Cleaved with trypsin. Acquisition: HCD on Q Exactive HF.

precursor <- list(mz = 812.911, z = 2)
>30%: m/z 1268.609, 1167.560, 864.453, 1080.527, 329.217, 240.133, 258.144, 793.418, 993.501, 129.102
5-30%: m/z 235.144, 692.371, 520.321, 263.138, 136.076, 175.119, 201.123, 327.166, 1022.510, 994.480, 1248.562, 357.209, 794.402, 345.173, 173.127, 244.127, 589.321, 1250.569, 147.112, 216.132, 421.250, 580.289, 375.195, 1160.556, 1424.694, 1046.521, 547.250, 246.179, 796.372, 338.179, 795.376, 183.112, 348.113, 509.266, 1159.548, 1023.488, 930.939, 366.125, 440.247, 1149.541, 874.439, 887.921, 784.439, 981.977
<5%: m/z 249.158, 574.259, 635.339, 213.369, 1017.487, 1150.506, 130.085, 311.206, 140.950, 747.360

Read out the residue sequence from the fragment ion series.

Precursor m/z 812.911, charge 2+, neutral mass 1623.807 Da.

In the y series, reading runs from the C-terminus and begins at water plus a proton (19.018):
y1 175.119: +156.101 = R
y3 421.250: +246.131 = a gap consistent with F + V
y4 520.321: +99.071 = V
y6 692.371: +172.050 = a gap consistent with D + G
y7 793.418: +101.047 = T
y8 864.453: +71.035 = A
y9 993.501: +129.048 = E
y10 1080.527: +87.026 = S
y11 1167.560: +87.033 = S
y12 1268.609: +101.049 = T
y ion 1424.694: +156.085 = a gap consistent with R, or G + V
End of the y ladder to MH+: 200.12 = a gap consistent with L/I + S, or T + V

b ladder from the N-terminus, baseline proton = 1.007:
b2 201.123: +200.116 = a gap consistent with L/I + S, or T + V
b3 258.144: +57.021 = G
b4 357.209: +99.065 = V

The steps fix <200.116>GVTSSEAT<172.050>V<246.131>R, where a mass stands for residues that they leave open.

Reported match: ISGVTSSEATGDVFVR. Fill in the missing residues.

IS weighs 200.116, for the gap of 200.116.
GD weighs 172.048, for the gap of 172.050.
FV weighs 246.137, for the gap of 246.131.
Calculated mass 1623.810 Da; observed 1623.807 Da.

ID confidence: very strong, 99%
Ion assignments: 173.127 [a2] | 175.119 [y1] | 183.112 [b2-H2O] | 201.123 [b2] | 240.133 [b3-H2O] | 244.127 [int(SGV)] | 258.144 [b3] | 329.217 [a4] | 345.173 [int(SGVT)] | 357.209 [b4] | 421.250 [y3] | 440.247 [b5-H2O] | 520.321 [y4] | 692.371 [y6] | 747.360 [y15-H2O 2+] | 793.418 [y7] | 864.453 [y8] | 993.501 [y9] | 1080.527 [y10] | 1149.541 [y11-H2O] | 1167.560 [y11] | 1268.609 [y12] | 1424.694 [y14]